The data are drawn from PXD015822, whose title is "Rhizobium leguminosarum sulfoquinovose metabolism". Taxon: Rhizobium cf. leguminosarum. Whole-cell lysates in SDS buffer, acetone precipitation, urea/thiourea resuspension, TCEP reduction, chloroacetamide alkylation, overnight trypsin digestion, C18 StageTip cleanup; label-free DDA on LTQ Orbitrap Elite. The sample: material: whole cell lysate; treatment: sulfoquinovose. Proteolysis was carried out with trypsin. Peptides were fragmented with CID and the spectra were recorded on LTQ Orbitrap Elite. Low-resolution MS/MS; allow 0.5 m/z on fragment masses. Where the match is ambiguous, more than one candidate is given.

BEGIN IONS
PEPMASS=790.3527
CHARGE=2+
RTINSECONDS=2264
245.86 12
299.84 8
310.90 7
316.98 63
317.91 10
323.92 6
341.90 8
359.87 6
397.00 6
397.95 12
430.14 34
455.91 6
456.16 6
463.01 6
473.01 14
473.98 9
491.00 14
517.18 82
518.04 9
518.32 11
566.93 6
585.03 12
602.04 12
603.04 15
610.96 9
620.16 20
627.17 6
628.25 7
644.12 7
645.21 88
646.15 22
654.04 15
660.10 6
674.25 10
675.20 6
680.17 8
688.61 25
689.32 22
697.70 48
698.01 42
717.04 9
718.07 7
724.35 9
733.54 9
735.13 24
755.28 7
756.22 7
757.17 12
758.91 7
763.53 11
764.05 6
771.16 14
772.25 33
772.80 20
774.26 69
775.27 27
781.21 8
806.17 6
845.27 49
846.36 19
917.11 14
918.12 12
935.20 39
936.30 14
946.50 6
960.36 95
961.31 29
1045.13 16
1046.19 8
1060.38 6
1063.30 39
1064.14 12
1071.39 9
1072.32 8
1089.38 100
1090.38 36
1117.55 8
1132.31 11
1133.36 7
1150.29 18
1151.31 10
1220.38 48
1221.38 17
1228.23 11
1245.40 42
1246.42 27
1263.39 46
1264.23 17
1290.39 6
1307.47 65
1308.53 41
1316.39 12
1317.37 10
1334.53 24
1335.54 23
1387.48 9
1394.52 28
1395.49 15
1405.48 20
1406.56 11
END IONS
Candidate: NASSMEDAEQSIAAR
ID confidence: near certain, 99%
Mods: none
Elemental formula: C61H102N20O27S
Theoretical neutral mass: 1578.6944 Da
Mass error: -2.2 ppm
Matched intensity: 75%
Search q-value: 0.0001
Measured neutral mass: 1578.691 Da
Order not shown by the fragments: N1-A2
Fragment assignments: {"y3": 316.98, "y4": 430.14, "a5": 463.01, "b5-18": 473.01, "b5": 491.00, "y5": 517.18, "y5 iso1": 518.04, "b6-18": 602.04, "b6-17": 603.04, "b6": 620.16, "y6-18": 627.17, "y6-17": 628.25, "y6": 645.21, "y6 iso1": 646.15, "y13^2+": 697.70, "b7-18": 717.04, "b7": 735.13, "y7-18": 756.22, "y7": 774.26, "y7 iso1": 775.27, "precursor-18^2+": 781.21, "b8": 806.17, "y8": 845.27, "y8 iso1": 846.36, "b9-18": 917.11, "b9": 935.20, "b9 iso1": 936.30, "y9": 960.36, "y9 iso1": 961.31, "b10": 1063.30, "b10 iso1": 1064.14, "y10-18": 1071.39, "y10": 1089.38, "y10 iso1": 1090.38, "b11-18": 1132.31, "b11": 1150.29, "b11 iso1": 1151.31, "y11": 1220.38, "y11 iso1": 1221.38, "b12-18": 1245.40, "b12-18 iso1": 1246.42, "b12": 1263.39, "b12 iso1": 1264.23, "y12-17": 1290.39, "y12": 1307.47, "y12 iso1": 1308.53, "b13-18": 1316.39, "b13": 1334.53, "b13 iso1": 1335.54, "b14-18": 1387.48, "y13": 1394.52, "y13 iso1": 1395.49, "b14": 1405.48, "b14 iso1": 1406.56}